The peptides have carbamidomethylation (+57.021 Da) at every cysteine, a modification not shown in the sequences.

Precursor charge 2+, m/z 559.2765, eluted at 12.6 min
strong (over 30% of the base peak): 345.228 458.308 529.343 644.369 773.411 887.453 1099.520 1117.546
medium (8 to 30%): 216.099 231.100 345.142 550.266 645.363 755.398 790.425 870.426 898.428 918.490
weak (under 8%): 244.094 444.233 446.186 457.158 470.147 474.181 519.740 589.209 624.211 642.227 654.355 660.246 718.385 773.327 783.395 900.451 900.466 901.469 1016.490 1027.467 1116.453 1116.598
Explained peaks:
EN-CO internal: 216.099
b2+: 231.100
EN internal: 244.094
b3+: 345.142
y3+: 345.228
y8++: 444.233
a4+: 446.186
b4-NH3+: 457.158
y4+: 458.308
b4+: 474.181
y5+: 529.343
p-H2O++: 550.266
b5+: 589.209
b6-H2O+: 642.227
y6+: 644.369
b6+: 660.246
y7-H2O+: 755.398
b7+: 773.327
y7+: 773.411
y8-NH3+: 870.426
y8+: 887.453
y9+: 1016.490
p+: 1117.546
What it could be:
  TENEDALGLR: secure, 99%
Modified residues: none; Molecular formula: C45H76N14O19; Calculated monoisotopic mass: 1116.5411 Da; Precursor mass error: -2.4 ppm; Share of listed intensity explained: 79%; Bond coverage: 7 of 9; Protein: non-specific serine/threonine protein kinase (Amuc_1421, B2UKX1); Location: 403-412; Order taken from the database: G8-R10

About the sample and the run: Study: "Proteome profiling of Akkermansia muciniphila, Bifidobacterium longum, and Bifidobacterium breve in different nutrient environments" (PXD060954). Organism(s): Akkermansia muciniphila ATCC BAA-835. Sample details: strain: ATCC BAA-835; treatment: monoculture; medium: BHI base medium; material: cell pellet; time: 24 h. Cleaved with trypsin. The instrument was timsTOF Pro.